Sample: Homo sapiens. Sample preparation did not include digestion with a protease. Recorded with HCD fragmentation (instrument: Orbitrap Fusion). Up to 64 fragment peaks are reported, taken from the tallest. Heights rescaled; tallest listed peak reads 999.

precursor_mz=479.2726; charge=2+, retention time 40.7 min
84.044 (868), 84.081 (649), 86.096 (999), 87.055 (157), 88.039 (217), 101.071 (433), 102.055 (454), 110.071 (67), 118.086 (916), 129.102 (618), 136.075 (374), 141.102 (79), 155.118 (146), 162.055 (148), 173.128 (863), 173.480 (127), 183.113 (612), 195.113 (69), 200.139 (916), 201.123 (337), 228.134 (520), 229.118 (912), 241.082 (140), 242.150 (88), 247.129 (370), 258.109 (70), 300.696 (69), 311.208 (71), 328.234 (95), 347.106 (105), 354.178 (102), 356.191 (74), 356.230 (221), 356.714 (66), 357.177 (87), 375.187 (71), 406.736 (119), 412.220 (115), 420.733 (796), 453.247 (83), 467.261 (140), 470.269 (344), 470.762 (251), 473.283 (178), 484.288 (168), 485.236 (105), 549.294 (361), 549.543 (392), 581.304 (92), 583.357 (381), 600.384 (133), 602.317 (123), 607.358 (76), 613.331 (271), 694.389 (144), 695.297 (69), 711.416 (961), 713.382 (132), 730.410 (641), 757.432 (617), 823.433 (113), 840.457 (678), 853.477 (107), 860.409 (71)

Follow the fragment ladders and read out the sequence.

Precursor at m/z 479.2726 and 2+, hence neutral mass 956.531 Da.

Take water plus a proton (19.018) as the start and read the y series from the C-terminus:
y1 118.086: +99.068 = V
y2 247.129: +129.043 = E
y3 375.187: +128.058 = Q
y? 602.317: +227.130 = possibly A + R, or L/I + N, or Q + V (order not shown)
y? 730.410: +128.093 = K
MH+ - last y ion: 227.13 = possibly A + R, or L/I + N, or Q + V (order not shown)

b ions read from the N-terminal end; the starting point is a proton (1.007):
b2 228.134: +227.127 = possibly A + R, or L/I + N, or Q + V (order not shown)
b3 356.230: +128.096 = K
b? 470.269: +114.039 = tentatively N, or G + G
b? 583.357: +113.088 = L/I
b? 711.416: +128.059 = Q
b? 840.457: +129.041 = E
Gap from the last b ion to MH+ - H2O: 99.07 = V

What the steps support is [227.127 Da]K[114.039 Da]LQEV; they leave the rest open. Leu and Ile weigh the same, so both are written L.

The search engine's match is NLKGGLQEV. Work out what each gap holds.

Gap 227.127 -> NL (227.127)
Gap 114.039 -> GG (114.043)
The peptide's calculated mass is 956.529 Da.

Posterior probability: 99%
Peaks accounted for:
118.086,y1
247.129,y2
375.187,y3
602.317,y6
730.410,y7
228.134,b2
356.230,b3
470.269,b5
583.357,b6
711.416,b7
840.457,b8
420.733,b8++
229.118,y2-H2O
357.177,y3-H2O
713.382,y7-NH3
453.247,b5-NH3
694.389,b7-NH3
823.433,b8-NH3
412.220,b8-NH3++
87.055,a1
200.139,a2
328.234,a3
470.762,precursor-NH3++
242.150,int LQ
258.109,int QE
356.191,int GGLQ
84.044,E-H2O immonium
84.081,K-NH3 immonium
86.096,L/I immonium
101.071,Q immonium
102.055,E immonium